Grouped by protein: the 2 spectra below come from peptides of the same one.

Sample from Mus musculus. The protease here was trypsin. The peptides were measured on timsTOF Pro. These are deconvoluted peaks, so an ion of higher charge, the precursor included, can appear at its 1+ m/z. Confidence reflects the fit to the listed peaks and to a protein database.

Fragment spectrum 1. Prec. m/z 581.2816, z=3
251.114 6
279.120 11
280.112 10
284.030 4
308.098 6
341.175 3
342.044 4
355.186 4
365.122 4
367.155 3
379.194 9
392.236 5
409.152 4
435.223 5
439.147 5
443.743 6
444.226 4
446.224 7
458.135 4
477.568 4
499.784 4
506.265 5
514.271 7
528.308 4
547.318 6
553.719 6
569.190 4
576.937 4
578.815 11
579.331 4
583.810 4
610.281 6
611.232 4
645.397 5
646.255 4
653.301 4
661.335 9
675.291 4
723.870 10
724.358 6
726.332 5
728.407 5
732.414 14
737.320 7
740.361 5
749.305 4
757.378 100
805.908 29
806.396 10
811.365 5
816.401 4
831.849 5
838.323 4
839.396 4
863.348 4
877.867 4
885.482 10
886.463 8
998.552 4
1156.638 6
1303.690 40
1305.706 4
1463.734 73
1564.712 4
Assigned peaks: y6 = 757.378; y6^2 = 379.194; y7 +K = 885.482; y8 +L = 998.552; y8^2 = 499.784; y10 +TG = 1156.638; y10^2 = 578.815; y11 +F = 1303.690; y12 +C[Carbamidomethyl] = 1463.734; y13^2 +F = 805.908; b2 +MF = 279.120; b3 +C[Carbamidomethyl] = 439.147; y4-17 = 514.271; y6-17 = 740.361; y12-17^2 = 723.870; internal C[Carbamidomethyl]FT = 409.152
Possible sequences:
  MFC[Carbamidomethyl]FTGLKPEQVER - 99%

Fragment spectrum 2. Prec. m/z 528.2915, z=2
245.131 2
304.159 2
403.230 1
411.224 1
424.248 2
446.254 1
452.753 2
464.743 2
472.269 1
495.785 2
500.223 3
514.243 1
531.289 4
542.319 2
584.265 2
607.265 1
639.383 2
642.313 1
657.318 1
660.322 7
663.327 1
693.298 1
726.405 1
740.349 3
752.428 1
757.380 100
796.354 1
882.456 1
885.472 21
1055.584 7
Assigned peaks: y2 +ER = 304.159; y3 +V = 403.230; y4 +Q = 531.289; y5 +E = 660.322; y6 +P = 757.380; y7 +K = 885.472; b7 = 752.428; y5-18 = 642.313; y6-17 = 740.349; precursor = 1055.584
Possible sequences:
  GLKPEQVER - 99%

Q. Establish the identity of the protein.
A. Aspartate aminotransferase, mitochondrial (Got2, P05202).

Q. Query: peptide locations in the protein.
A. MFCFTGLKPEQVER (380-393), GLKPEQVER (385-393).

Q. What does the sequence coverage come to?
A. Of 430 residues, they cover 14 (3%).